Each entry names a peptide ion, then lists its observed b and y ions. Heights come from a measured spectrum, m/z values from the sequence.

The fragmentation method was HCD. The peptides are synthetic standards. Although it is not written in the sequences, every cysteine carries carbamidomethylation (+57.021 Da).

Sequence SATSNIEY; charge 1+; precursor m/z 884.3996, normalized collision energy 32
703.326 269 "b7"
574.283 999 "b6"
538.251 236 "y4"
461.199 730 "b5"
347.156 236 "b4"
311.124 204 "y2"
260.124 215 "b3"
182.081 54 "y1"
159.076 269 "b2"

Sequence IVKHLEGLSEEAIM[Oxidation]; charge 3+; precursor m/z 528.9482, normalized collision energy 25
1306.700 70 "b12"
890.546 30 "b8"
720.440 20 "b6"
710.396 270 "b13++"
653.854 859 "b12++"
618.335 240 "b11++"
553.814 50 "b10++"
445.777 20 "b8++"
350.174 20 "y3"
279.137 170 "y2"
213.160 50 "b2"
166.053 999 "y1"

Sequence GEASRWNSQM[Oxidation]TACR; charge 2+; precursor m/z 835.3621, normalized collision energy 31
1495.605 93 "b13"
1335.575 116 "b12"
1169.483 244 "y9"
1016.454 221 "b9"
983.403 163 "y8"
888.396 105 "b8"
869.360 174 "y7"
801.364 128 "b7"
742.330 999 "y12++"
687.321 105 "b6"
507.234 139 "y4"
501.242 279 "b5"
406.187 197 "y3"
335.150 105 "y2"
187.071 105 "b2"
175.119 418 "y1"

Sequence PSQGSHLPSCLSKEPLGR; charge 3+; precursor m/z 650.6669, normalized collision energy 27
1251.579 30 "b12"
1243.646 210 "y11"
1164.547 30 "b11"
1146.594 40 "y10"
1051.463 40 "b10"
926.970 480 "y17++"
899.531 120 "y8"
891.432 30 "b9"
883.454 250 "y16++"
819.425 539 "y15++"
790.914 130 "y14++"
786.447 350 "y7"
754.862 280 "b14++"
747.398 270 "y13++"
707.347 470 "b7"
699.415 190 "y6"
690.340 180 "b13++"
678.869 310 "y12++"
626.293 80 "b12++"
622.327 999 "y11++"
594.263 190 "b6"
582.777 90 "b11++"
571.320 360 "y5"
530.284 70 "y9++"
526.235 130 "b10++"
457.204 70 "b5"
450.269 70 "y8++"
442.277 529 "y4"
393.727 80 "y7++"
370.172 30 "b4"
354.177 80 "b7++"
350.211 100 "y6++"
313.151 100 "b3"
297.635 20 "b6++"
232.140 30 "y2"
185.092 160 "b2"
175.119 40 "y1"

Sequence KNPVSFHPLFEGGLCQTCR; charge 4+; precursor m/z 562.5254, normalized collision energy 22
842.419 70 "b15++"
810.426 30 "b7"
762.404 609 "b14++"
724.286 310 "y5"
707.000 10 "y18+++"
705.862 999 "b13++"
677.351 50 "b12++"
648.840 50 "b11++"
638.317 20 "b17+++"
584.319 40 "b10++"
564.256 380 "y4"
561.949 110 "b15+++"
510.785 20 "b9++"
508.605 20 "b14+++"
470.910 30 "b13+++"
451.903 30 "b12+++"
436.197 200 "y3"
419.189 20 "y6++"
362.647 250 "y5++"
335.150 40 "y2"
282.632 20 "y4++"
175.119 20 "y1"